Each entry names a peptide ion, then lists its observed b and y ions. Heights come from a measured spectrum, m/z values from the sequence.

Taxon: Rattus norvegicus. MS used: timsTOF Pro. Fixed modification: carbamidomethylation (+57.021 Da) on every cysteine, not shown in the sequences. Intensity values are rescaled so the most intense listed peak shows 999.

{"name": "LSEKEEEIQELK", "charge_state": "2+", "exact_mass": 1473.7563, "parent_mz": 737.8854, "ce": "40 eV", "masses": [260.197,330.166,458.261,517.298,587.304,630.382,716.346,759.425,888.467,958.473,1017.510,1086.531,1145.605,1361.679], "heights": [773,253,999,533,480,413,266,320,120,533,853,546,280,333], "label": ["y2","b3","b4","y4","b5","y5","b6","y6","y7","b8","y8","b9","y9","y11"]}

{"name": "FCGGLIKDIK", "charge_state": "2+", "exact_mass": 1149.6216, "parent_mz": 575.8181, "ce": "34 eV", "masses": [260.197,308.106,375.224,422.149,503.319,535.233,616.403,729.487,786.508,843.530,891.439,1003.560,1004.523], "heights": [150,700,374,258,190,517,204,415,61,999,421,686,245], "label": ["y2","b2","y3","b4","y4","b5","y5","y6","y7","y8","b8","y9","b9"]}

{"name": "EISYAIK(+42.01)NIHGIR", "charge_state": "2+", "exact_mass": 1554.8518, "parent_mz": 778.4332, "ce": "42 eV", "masses": [243.134,345.224,482.283,493.229,564.266,595.367,677.350,709.410,879.516,961.499,992.600,1063.637,1074.583,1226.700,1313.732,1381.747], "heights": [403,999,445,420,319,756,865,579,470,344,697,420,613,411,210,294], "label": ["b2","y3","y4","b4","b5","y5","b6","y6","y7","b8","y8","y9","b9","y10","y11","b12"]}

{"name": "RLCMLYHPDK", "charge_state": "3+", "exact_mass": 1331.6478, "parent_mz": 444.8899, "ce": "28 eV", "masses": [215.615,262.140,270.192,359.193,430.223,452.223,487.739,496.251,561.264,593.778,659.315,674.348,772.399,837.411,974.470], "heights": [491,56,231,469,553,514,796,288,226,999,344,322,310,384,243], "label": ["b3 2+","y2","b2","y3","b3","y7 2+","b7 2+","y4","b4","b9 2+","y5","b5","y6","b6","b7"]}

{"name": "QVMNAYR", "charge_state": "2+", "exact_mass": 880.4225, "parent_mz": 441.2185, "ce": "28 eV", "masses": [338.182,409.219,523.262,654.303,753.371], "heights": [319,83,999,448,174], "label": ["y2","y3","y4","y5","y6"]}

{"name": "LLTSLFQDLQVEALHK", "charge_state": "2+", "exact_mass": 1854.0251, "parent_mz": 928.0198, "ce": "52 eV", "masses": [227.175,284.172,328.223,397.256,415.255,468.293,528.339,597.336,675.408,696.404,803.466,824.462,918.493,937.547,1052.573,1180.632,1258.704,1327.700,1628.864], "heights": [579,942,999,617,286,859,127,293,458,382,388,350,312,490,159,477,255,344,299], "label": ["b2","y2","b3","y3","b4","y4","b5","y5","b6","y6","b7","y7","b8","y8","y9","y10","b11","y11","y14"]}

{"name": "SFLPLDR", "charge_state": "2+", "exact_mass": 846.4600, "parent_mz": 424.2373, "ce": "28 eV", "masses": [235.108,290.146,403.230,500.283,613.367,760.435], "heights": [292,146,470,999,332,213], "label": ["b2","y2","y3","y4","y5","y6"]}

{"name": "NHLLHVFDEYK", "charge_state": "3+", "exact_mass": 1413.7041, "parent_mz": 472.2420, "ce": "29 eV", "masses": [252.109,308.172,310.176,357.706,365.193,431.240,439.219,469.224,478.277,488.754,525.766,553.275,554.246,615.336,650.838,701.314,714.405,800.383,937.441,976.500,1105.542], "heights": [261,435,385,261,348,191,181,336,659,152,112,139,261,383,249,999,176,117,174,55,99], "label": ["b2","b5 2+","y2","b6 2+","b3","b7 2+","y3","y7 2+","b4","b8 2+","y8 2+","b9 2+","y4","b5","y10 2+","y5","b6","y6","y7","b8","b9"]}

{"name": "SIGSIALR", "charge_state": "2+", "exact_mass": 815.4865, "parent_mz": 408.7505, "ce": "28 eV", "masses": [258.145,288.203,359.240,472.324,559.356,616.378], "heights": [966,360,622,540,679,999], "label": ["b3","y2","y3","y4","y5","y6"]}

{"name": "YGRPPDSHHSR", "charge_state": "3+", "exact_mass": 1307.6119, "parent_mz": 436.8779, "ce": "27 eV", "masses": [262.151,268.638,286.153,312.154,377.193,387.182,399.210,418.194,466.720,474.246,536.269,573.282,623.301,686.326,738.328,773.358,835.381,910.417,932.433], "heights": [91,165,208,433,409,210,191,136,208,158,175,291,153,999,53,158,172,53,57], "label": ["y2","y4 2+","b5 2+","y5 2+","b3","b7 2+","y3","y7 2+","y8 2+","b4","y4","y10 2+","y5","b6","y6","b7","y7","b8","y8"]}